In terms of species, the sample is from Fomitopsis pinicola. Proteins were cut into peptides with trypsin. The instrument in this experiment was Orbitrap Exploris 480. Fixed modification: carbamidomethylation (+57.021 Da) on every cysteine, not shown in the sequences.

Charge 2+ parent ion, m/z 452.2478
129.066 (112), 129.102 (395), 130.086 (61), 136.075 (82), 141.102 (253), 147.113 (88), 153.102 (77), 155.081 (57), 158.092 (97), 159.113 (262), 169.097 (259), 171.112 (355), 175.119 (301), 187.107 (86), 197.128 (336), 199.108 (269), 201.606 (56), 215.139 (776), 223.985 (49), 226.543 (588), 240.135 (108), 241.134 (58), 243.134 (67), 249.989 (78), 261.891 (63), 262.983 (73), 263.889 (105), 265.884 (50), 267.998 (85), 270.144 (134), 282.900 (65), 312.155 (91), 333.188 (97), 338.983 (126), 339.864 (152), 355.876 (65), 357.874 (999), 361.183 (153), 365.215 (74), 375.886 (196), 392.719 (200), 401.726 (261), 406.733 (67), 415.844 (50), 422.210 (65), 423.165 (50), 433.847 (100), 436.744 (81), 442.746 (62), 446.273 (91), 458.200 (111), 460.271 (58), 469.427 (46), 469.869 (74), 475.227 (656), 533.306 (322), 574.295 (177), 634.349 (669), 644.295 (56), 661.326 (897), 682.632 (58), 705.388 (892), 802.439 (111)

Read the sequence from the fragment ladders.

A precursor at m/z 452.2478 with charge 2+ means a neutral mass of 902.481 Da.

The y-ion series, read from the C-terminus, with a start of 19.018 (water plus a proton):
y1 175.119: +156.101 = R
y3 333.188: +158.069 = a gap (could be A + S, or G + T, in either order)
y4 446.273: +113.085 = L/I
y5 533.306: +87.033 = S
y6 634.349: +101.043 = T
y7 705.388: +71.039 = A
y8 802.439: +97.051 = P
MH+ - last y ion: 101.05 = T

The b-ion series, read from the N-terminus, with a start of 1.007 (one proton):
b2 199.108: +198.101 = a gap (could be P + T, in either order)
b3 270.144: +71.036 = A

These steps get as far as TPATSL<158.069>R, leaving the gaps open. Any L could be I.

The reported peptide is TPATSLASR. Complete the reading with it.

AS accounts for the 158.069 gap (calc. 158.069).
The whole peptide comes to 902.482 Da, against 902.481 measured.

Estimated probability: 99%
Peak annotations: 705.388 y7; 634.349 y6; 171.112 a2; 533.306 y5; 175.119 y1; 199.108 b2; 401.726 y8²⁺; 392.719 y8-H2O²⁺; 270.144 b3; 802.439 y8; 333.188 y3; 158.092 y1-NH3; 446.273 y4